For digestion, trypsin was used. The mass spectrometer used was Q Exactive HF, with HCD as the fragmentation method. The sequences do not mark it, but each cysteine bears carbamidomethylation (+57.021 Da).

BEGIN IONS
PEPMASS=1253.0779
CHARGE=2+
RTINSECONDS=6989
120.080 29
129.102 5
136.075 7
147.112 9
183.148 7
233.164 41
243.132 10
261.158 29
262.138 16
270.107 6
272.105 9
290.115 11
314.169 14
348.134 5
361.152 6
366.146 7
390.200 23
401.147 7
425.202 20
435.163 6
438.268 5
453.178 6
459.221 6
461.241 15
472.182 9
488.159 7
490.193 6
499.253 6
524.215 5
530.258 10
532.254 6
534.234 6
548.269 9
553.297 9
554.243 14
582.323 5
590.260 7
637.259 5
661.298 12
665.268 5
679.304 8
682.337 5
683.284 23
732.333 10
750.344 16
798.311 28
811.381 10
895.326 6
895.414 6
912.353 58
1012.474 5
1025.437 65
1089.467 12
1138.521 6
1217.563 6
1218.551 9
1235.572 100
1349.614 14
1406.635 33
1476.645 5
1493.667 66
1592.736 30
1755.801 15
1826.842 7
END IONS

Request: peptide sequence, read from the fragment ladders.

The neutral mass calculated from the precursor m/z 1253.0779 and charge 2+ is 2504.141 Da.

y ions in order from the C-terminus, measured from water plus a proton (19.018):
y1 147.112: +128.094 = K
y2 262.138: +115.026 = D
y3 425.202: +163.064 = Y
y4 554.243: +129.041 = E
y5 683.284: +129.041 = E
y6 798.311: +115.027 = D
y7 912.353: +114.042 = N
y8 1025.437: +113.084 = L/I
y9 1138.521: +113.084 = L/I
y10 1235.572: +97.051 = P
y11 1349.614: +114.042 = N
y12 1406.635: +57.021 = G
y13 1493.667: +87.032 = S
y14 1592.736: +99.069 = V
y15 1755.801: +163.065 = Y
y16 1826.842: +71.041 = A
Whole peptide (MH+) minus the last y ion: 678.31 = residues left unassigned

b ladder as read from the N-terminus, with a proton (1.007) as the base:
b2 261.158: +260.151 = a gap that fits F + L/I (order open)
b3 390.200: +129.042 = E
b4 461.241: +71.041 = A
b5 548.269: +87.028 = S
b6 679.304: +131.035 = M
b7 750.344: +71.040 = A
b9 1012.474: +262.130 = a gap that fits V + Y (order open)

Together the steps give [260.151 Da]EASMAYVSGNPLLNDEEYDK, with each open stretch written as its mass. Any L could be I.

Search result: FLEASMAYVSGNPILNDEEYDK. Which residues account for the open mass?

FL weighs 260.152, for the gap of 260.151.
The whole peptide comes to 2504.142 Da, against 2504.141 measured.

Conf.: 99%
Explained peaks:
* 1235.57 = y10
* 1493.67 = y13
* 1025.44 = y8
* 912.35 = y7
* 233.16 = a2
* 1406.64 = y12
* 1592.74 = y14
* 261.16 = b2
* 120.08 = immonium F
* 798.31 = y6
* 390.20 = b3
* 683.28 = y5
* 425.20 = y3
* 262.14 = y2
* 750.34 = b7
* 461.24 = b4
* 1755.80 = y15
* 554.24 = y4
* 1349.61 = y11
* 314.17 = int(LEA)
* 661.30 = b6-H2O
* 290.12 = int(ASM)
* 732.33 = b7-H2O
* 530.26 = b5-H2O
* 243.13 = int(LE)
* 548.27 = b5
* 272.11 = int(ASM-H2O)
* 1218.55 = y10-NH3
* 147.11 = y1
* 553.30 = int(PILND)
* 679.30 = b6
* 1826.84 = y16
* 136.08 = immonium Y
* 366.15 = int(MAY)
* 488.16 = int(NDEE)
* 1138.52 = y9
* 361.15 = int(ASMA)
* 453.18 = int(SMAY)
* 895.33 = y7-NH3
* 1217.56 = y10-H2O
* 665.27 = y5-H2O
* 682.34 = int(PILNDE)
* 438.27 = int(NPIL)
* 1012.47 = b9
* 1476.65 = y13-NH3
* 129.10 = y1-H2O